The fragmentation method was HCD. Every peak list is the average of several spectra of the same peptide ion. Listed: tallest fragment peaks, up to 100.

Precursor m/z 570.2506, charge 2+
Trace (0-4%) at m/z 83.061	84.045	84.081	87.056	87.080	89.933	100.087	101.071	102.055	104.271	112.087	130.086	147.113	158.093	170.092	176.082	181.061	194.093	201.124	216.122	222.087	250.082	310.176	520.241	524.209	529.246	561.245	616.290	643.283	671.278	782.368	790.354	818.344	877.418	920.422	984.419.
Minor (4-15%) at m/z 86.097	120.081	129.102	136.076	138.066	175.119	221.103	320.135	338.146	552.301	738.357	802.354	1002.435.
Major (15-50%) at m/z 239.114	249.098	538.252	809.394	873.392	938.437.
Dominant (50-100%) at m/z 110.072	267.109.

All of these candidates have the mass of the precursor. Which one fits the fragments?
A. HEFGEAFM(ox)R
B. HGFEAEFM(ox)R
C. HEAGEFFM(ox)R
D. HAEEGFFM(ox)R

The peptide is HEAGEFFM(ox)R (C).

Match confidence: almost certain
Peaks accounted for: 84.045 [Imm-E-18] | 102.055 [Imm-E] | 110.072 [Imm-H] | 112.087 [Imm-R-17] | 120.081 [Imm-F] | 158.093 [y1-17] | 175.119 [y1] | 239.114 [a2] | 249.098 [b2-18] | 267.109 [b2] | 320.135 [b3-18] | 338.146 [b3] | 524.209 [b5] | 538.252 [prec-64(2+)] | 552.301 [y4-64] | 561.245 [prec-18(2+)] | 616.290 [y4] | 643.283 [a6] | 671.278 [b6] | 738.357 [y6-64] | 790.354 [a7] | 802.354 [y6] | 809.394 [y7-64] | 818.344 [b7] | 873.392 [y7] | 938.437 [y8-64] | 984.419 [y8-18] | 1002.435 [y8]